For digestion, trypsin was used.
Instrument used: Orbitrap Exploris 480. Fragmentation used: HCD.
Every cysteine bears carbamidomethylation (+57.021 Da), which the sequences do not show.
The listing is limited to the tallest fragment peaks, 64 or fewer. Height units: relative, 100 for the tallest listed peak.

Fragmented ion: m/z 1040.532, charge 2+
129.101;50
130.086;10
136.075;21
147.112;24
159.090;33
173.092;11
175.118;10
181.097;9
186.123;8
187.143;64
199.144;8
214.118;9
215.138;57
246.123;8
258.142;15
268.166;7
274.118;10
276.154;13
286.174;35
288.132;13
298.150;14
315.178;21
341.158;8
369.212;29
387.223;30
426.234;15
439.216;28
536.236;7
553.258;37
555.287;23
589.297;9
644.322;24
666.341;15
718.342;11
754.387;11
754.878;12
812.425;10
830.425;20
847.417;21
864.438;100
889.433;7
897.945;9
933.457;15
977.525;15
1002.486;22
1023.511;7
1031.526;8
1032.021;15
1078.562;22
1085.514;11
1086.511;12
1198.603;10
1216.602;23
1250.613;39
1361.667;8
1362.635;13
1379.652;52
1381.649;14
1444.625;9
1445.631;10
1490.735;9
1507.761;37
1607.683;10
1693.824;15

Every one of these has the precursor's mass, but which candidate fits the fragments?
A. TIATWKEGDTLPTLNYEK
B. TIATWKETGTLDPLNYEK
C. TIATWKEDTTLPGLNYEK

Answer: A
Matched ions (b and y): 22 for A, 17 for B and 17 for C.

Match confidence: 99%
Ion assignments: y1 147.112, y2 276.154, y3 439.216, y4 553.258, y5 666.341, y7 864.438, y8 977.525, y9 1078.562, y11 1250.613, y12 1379.652, y13 1507.761, y13++ 754.387, y14 1693.824, y14++ 847.417, y15++ 897.945, y16++ 933.457, b2 215.138, b3 286.174, b4 387.223, b7 830.425, b9 1002.486, b11 1216.602, y1-H2O 129.101, y1-NH3 130.086, y2-H2O 258.142, y4-NH3 536.236, y12-H2O 1361.667, y12-NH3 1362.635, y13-NH3 1490.735, y15-NH3++ 889.433, b3-H2O 268.166, b4-H2O 369.212, b5-H2O 555.287, b7-H2O 812.425, b10-H2O 1085.514, b10-NH3 1086.511, b11-H2O 1198.603, a2 187.143, p-H2O++ 1031.526, p-NH3++ 1032.021, AT internal 173.092, TW internal 288.132, WK internal 315.178, PTLN internal 426.234, PTLNY internal 589.297, imm(Y) 136.075, imm(W) 159.090